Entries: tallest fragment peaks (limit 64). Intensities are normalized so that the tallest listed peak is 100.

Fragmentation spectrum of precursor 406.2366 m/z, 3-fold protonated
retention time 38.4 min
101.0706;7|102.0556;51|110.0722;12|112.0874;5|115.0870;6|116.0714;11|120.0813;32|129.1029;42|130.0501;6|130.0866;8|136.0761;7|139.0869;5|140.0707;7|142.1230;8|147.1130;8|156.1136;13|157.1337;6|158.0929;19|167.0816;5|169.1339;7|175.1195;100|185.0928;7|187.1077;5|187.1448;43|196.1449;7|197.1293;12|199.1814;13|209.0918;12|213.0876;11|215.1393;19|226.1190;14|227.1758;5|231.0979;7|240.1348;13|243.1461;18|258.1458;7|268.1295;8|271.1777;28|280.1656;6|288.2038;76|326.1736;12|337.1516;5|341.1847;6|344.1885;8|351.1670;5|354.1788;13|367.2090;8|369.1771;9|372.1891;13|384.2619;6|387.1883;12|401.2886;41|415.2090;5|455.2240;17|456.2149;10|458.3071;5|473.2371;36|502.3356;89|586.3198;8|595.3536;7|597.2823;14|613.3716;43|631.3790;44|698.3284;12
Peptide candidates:
1. NKETLETLIR - 0.99
Formula: C52H93N15O18
Calculated mass: 1215.6823 Da
Precursor mass error: +4.7 ppm
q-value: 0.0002
Protein match: Uncharacterized protein (FUT82_12870, A0A0B7GZW9)
Protein positions: 478-487
Residues the ladder does not order: N1-K2
Identified fragments: 175.1195 = y1 | 502.3356 = y4 | 288.2038 = y2 | 102.0556 = imm E | 631.3790 = y5 | 613.3716 = y5-H2O | 187.1448 = int. TL-CO | 401.2886 = y3 | 473.2371 = b4 | 271.1777 = y2-NH3 | 158.0929 = y1-NH3 | 215.1393 = int. TL | 243.1461 = b2 | 455.2240 = b4-H2O | 226.1190 = b2-NH3 | 199.1814 = int. LI-CO | 372.1891 = b3 | 354.1788 = b3-H2O | 240.1348 = int. KE-H2O | 197.1293 = int. TL-H2O | 213.0876 = int. ET-H2O | 456.2149 = b4-NH3 | 586.3198 = b5 | 231.0979 = int. ET | 258.1458 = int. KE | 384.2619 = y3-NH3 | 112.0874 = imm R-NH3 | 227.1758 = int. LI

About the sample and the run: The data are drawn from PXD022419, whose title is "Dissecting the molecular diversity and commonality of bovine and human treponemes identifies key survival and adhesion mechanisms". Conditions of this sample: material: cell pellet. Digestion of the proteins employed trypsin. The instrument was Q Exactive.